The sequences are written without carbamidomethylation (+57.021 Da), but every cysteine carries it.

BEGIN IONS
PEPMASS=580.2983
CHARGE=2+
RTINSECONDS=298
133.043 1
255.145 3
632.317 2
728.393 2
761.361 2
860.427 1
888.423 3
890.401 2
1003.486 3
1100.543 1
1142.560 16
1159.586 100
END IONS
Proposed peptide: RLEESLCPR
Probability correct: 0.90
Calculated mass: 1158.5815 Da
Mass error: +0.4 ppm
Intensity explained: 88%
Cleavages seen: 6 of 8
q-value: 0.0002
Precursor neutral mass: 1158.582 Da
Residues whose order the peaks leave open: S5-L6, P8-R9
Peaks accounted for: 632.317 y5; 761.361 y6; 890.401 y7; 1003.486 y8; 728.393 b6; 888.423 b7; 255.145 y2-NH3; 860.427 a7; 1159.586 prec; 133.043 imm C(cam)

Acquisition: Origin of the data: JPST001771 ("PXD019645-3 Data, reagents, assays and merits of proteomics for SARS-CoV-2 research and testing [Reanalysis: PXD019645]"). Conditions of this sample: material: cells. The proteins underwent trypsin digestion. The data come from Orbitrap Fusion Lumos.